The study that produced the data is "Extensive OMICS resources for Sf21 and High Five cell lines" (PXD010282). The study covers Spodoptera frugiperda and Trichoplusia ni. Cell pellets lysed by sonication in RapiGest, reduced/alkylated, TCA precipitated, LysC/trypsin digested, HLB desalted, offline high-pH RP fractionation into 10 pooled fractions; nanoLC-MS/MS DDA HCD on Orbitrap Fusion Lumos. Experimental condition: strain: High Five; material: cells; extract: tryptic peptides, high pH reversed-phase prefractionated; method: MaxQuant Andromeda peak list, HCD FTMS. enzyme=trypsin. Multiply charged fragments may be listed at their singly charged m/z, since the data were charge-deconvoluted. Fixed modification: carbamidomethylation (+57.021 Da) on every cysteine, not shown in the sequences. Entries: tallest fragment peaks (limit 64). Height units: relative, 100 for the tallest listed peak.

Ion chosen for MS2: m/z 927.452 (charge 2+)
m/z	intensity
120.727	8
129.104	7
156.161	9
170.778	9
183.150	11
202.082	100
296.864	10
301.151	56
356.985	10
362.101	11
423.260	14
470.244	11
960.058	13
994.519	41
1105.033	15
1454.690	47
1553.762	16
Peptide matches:
  SNVVDDMVESNQILYK, 0.90
Mods: none | Formula: C79H128N20O29S | Monoisotopic mass: 1852.8877 Da | Protein: Inositol-3-phosphate synthase (LOC113499177, A0A7E5W4A1) | Residues: 358-373 | Order not shown by the fragments: S1-N2, D5-V8, E9-I13, L14-K16
Fragment matches:
y1-H2O 129.104
b2 202.082
b3 301.151
int(DDM) 362.101
y3 423.260
y8 994.519
y12 1454.690
y13 1553.762